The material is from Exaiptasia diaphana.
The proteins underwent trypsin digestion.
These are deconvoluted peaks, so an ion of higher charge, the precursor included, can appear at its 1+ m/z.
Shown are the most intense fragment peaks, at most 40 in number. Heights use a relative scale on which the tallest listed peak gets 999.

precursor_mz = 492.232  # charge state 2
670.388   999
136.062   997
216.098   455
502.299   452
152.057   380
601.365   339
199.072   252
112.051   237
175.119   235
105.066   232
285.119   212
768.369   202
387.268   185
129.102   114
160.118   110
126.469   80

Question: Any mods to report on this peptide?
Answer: Yes. Reportable: phosphorylation on S3.

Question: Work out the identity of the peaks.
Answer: y1 at 175.119; b2-NH3 at 199.072; b2 at 216.098; b3-H3PO4 at 285.119; y3 at 387.268; y4 at 502.299; y5 at 601.365; y6-H3PO4 at 670.388; y6 at 768.369

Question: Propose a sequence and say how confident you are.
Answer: SQS(+79.97)VDVIR
Match probability: 99%

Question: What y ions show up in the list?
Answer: y1, y3, y4, y5 and y6.

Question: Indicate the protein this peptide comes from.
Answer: Potassium channel voltage dependent KCNQ C-terminal domain-containing protein (A0A913WP79), residues 65 to 72.

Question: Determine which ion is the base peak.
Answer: The peak at m/z 670.388 is the ion y6-H3PO4, which here means the last 6 residues (SVDVIR), charge 1+ after loss of phosphoric acid.

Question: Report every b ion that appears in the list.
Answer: b2.